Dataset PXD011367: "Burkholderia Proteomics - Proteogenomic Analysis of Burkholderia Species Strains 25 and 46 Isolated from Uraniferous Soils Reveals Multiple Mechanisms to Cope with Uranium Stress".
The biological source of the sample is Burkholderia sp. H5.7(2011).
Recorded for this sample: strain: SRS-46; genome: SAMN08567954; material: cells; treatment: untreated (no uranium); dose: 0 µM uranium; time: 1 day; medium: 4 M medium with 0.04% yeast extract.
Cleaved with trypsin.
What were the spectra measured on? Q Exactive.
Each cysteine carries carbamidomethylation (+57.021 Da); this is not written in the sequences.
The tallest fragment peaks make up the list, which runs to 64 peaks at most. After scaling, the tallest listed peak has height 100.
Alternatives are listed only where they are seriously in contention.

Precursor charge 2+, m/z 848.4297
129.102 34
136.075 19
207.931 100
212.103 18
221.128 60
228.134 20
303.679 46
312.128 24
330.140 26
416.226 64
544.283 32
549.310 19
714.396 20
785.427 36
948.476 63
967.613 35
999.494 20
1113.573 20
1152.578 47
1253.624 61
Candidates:
1) LGGSQTGFYAGIQHLF | 0.99
Mods: none | Formula: C79H114N20O22 | Error: +1.9 ppm | Intensity explained: 51% | Bonds covered: 8 of 15 | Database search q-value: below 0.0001 | Measured neutral mass: 1694.845 Da | Order taken from the database: L1-G3, S4-Q5, G7-F8, G11-I12, H14-F16
Interpreted peaks:
129.102 34 unknown
136.075 19 imm(Y)
207.931 100 unknown
212.103 18 unknown
221.128 60 unknown
228.134 20 b3
303.679 46 unknown
312.128 24 unknown
330.140 26 internal GGSQ
416.226 64 y3
544.283 32 b6
549.310 19 unknown
714.396 20 y6
785.427 36 y7
948.476 63 y8
967.613 35 unknown
999.494 20 unknown
1113.573 20 unknown
1152.578 47 b12
1253.624 61 y11